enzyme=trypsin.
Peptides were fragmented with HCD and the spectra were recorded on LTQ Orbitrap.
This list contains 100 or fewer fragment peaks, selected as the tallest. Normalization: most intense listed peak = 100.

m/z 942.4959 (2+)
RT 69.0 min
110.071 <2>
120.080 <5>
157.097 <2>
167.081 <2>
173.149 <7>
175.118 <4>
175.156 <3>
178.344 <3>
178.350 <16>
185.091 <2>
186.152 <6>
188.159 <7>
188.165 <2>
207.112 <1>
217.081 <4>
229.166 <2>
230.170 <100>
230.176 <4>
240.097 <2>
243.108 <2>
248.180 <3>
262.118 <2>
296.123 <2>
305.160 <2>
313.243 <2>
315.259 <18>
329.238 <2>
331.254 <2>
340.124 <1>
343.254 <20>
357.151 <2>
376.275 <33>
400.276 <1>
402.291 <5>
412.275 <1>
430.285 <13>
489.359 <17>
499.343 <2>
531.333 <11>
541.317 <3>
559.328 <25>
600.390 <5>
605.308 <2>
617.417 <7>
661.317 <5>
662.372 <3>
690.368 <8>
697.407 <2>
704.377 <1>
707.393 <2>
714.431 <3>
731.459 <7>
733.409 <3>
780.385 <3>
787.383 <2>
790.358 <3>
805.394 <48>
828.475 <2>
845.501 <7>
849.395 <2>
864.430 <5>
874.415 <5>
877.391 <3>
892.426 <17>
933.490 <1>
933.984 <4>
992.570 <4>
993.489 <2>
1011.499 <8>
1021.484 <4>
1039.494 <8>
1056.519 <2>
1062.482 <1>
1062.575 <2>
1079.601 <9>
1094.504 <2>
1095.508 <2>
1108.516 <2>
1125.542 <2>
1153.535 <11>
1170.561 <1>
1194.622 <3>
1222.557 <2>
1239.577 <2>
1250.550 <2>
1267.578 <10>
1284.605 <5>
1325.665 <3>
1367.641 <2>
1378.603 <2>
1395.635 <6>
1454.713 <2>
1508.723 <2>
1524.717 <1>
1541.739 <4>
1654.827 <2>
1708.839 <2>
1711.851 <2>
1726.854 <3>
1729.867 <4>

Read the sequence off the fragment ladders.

Precursor m/z 942.4959, charge 2+, neutral mass 1882.977 Da.

y ions: C-terminus first, starting mass water plus a proton (19.018):
y1 376.275: +357.257 = K(+229.16)
y2 489.359: +113.084 = L/I
y3 617.417: +128.058 = Q
y4 731.459: +114.042 = N
y5 845.501: +114.042 = N
y6 992.570: +147.069 = F
y7 1079.601: +87.031 = S
y8 1194.622: +115.021 = D
y9 1325.665: +131.043 = M
y10 1454.713: +129.048 = E
y11 1541.739: +87.026 = S
Final y -> MH+: 342.25 = L/I with the terminal +229.16

Start at 1.007 (a proton) and follow the b series from the N-terminus:
b1 343.254: +342.247 = L/I with the terminal +229.16
b2 430.285: +87.031 = S
b3 559.328: +129.043 = E
b4 690.368: +131.040 = M
b5 805.394: +115.026 = D
b6 892.426: +87.032 = S
b7 1039.494: +147.068 = F
b8 1153.535: +114.041 = N
b9 1267.578: +114.043 = N
b10 1395.635: +128.057 = Q
b11 1508.723: +113.088 = L/I
From the final b ion to the whole peptide (MH+ minus water): 357.25 = K(+229.16)

Matched peptide: (+229.16)-LSEMDSFNNQLK(+229.16). Calculated mass: 1882.986 Da. The mass differences alone cannot distinguish L from I.

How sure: 99%
Assignments:
m/z 120.080: imm F
m/z 217.081: int. SE
m/z 230.170: tag ion
m/z 243.108: int. NQ
m/z 262.118: int. FN
m/z 315.259: a1
m/z 343.254: b1
m/z 357.151: int. NNQ
m/z 376.275: y1
m/z 402.291: a2
m/z 412.275: b2-H2O
m/z 430.285: b2
m/z 489.359: y2
m/z 531.333: a3
m/z 541.317: b3-H2O
m/z 559.328: b3
m/z 600.390: y3-NH3
m/z 617.417: y3
m/z 662.372: a4
m/z 690.368: b4
m/z 714.431: y4-NH3
m/z 731.459: y4
m/z 787.383: b5-H2O
m/z 805.394: b5
m/z 828.475: y5-NH3
m/z 845.501: y5
m/z 864.430: a6
m/z 874.415: b6-H2O
m/z 892.426: b6
m/z 933.490: parent-H2O++
m/z 933.984: parent-NH3++
m/z 992.570: y6
m/z 1011.499: a7
m/z 1021.484: b7-H2O
m/z 1039.494: b7
m/z 1062.575: y7-NH3
m/z 1079.601: y7
m/z 1125.542: a8
m/z 1153.535: b8
m/z 1194.622: y8
m/z 1239.577: a9
m/z 1250.550: b9-NH3
m/z 1267.578: b9
m/z 1325.665: y9
m/z 1367.641: a10
m/z 1378.603: b10-NH3
m/z 1395.635: b10
m/z 1454.713: y10
m/z 1508.723: b11
m/z 1524.717: y11-NH3
m/z 1541.739: y11
Further peaks fit a co-eluting peptide: (+229.16)-VGC(+57.02)DESPSPSEQQVAQDTEEVFR, charge 3, m/z 941.77; its peaks: y1 175.118, b4 661.317, y6 780.385, b5 790.358, b6 877.391, y9 1094.504